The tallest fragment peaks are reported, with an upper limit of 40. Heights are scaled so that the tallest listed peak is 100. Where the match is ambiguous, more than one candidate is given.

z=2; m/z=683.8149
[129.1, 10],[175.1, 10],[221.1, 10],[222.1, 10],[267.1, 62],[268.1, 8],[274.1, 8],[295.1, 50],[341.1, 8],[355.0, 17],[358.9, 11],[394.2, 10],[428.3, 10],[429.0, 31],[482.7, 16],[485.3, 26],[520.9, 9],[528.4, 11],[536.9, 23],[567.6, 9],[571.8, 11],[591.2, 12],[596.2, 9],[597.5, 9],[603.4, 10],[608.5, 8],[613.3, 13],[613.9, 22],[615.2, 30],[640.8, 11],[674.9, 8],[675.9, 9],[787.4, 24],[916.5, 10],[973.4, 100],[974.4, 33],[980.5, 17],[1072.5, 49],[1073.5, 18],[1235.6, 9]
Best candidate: MYVGEC[Propionamide]QGPGVR
P(correct): 0.75
Alternatives: anything else (0.25)
Measured neutral mass: 1365.615 Da
Explained peaks: 973.4 (y9) | 267.1 (a2) | 295.1 (b2) | 1072.5 (y10) | 974.4 (y9 13C) | 485.3 (y5) | 787.4 (y7) | 536.9 (y10 2+) | 1073.5 (y10 13C) | 613.3 (y6) | 916.5 (y8) | 175.1 (y1) | 428.3 (y4) | 394.2 (b3) | 1235.6 (y11) | 274.1 (y2) | 674.9 (precursor-H2O 2+)

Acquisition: Sample from Homo sapiens. The sample: strain: HEK293T; material: cells; treatment: biotin; extract: streptavidin pull-down of biotinylated proteins. Protein digestion was performed with trypsin. Fragmentation by HCD; spectra measured on Orbitrap Fusion. MS2 resolution: low (0.5 m/z tolerance).